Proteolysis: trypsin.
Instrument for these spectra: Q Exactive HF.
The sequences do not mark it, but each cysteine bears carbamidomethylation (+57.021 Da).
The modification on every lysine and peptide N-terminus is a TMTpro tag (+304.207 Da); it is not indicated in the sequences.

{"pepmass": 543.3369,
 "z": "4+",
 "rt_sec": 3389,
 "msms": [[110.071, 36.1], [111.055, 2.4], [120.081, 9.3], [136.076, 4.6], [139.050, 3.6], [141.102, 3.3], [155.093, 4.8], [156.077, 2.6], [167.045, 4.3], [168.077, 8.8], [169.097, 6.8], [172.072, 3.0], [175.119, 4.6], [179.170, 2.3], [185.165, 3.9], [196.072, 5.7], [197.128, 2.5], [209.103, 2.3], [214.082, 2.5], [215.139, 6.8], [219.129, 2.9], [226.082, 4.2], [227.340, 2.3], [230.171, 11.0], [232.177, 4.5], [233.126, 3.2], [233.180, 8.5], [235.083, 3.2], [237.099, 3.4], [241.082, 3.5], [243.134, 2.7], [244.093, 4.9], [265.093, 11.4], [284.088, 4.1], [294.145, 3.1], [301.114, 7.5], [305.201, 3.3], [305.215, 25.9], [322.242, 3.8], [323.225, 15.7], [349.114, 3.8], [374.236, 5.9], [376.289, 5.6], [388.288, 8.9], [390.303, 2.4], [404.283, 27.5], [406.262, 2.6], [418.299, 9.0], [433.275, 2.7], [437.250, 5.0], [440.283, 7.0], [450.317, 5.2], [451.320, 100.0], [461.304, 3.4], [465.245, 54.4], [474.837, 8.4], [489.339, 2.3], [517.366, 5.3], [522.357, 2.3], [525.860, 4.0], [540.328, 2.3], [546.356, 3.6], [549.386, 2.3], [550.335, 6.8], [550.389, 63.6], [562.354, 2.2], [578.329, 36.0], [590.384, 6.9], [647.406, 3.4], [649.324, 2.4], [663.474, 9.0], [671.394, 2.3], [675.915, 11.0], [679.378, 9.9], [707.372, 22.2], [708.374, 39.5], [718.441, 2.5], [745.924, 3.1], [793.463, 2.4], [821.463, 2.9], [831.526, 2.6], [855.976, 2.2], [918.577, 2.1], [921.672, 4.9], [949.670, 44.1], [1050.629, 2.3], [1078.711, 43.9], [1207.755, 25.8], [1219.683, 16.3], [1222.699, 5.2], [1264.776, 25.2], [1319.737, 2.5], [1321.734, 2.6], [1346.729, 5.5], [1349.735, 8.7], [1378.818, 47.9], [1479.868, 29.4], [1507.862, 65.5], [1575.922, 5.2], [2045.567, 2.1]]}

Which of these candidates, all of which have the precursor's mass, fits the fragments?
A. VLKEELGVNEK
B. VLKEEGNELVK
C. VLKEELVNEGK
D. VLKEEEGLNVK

Final answer: B, VLKEEGNELVK.

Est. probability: 0.99
Assigned peaks:
mz,ion
172.072,internal-GN
215.139,internal-EL-CO
226.082,internal-NE-H2O
243.134,internal-EL
244.093,internal-NE
301.114,internal-EGN
305.215,cleaved tag
376.289,a1
404.283,b1
451.320,y1
517.366,b2
550.389,y2
562.354,internal-KE
663.474,y3
745.924,b8-NH3^2+
921.672,a3
949.670,b3
1078.711,b4
1207.755,b5
1264.776,b6
1378.818,b7
1479.868,a8
1507.862,b8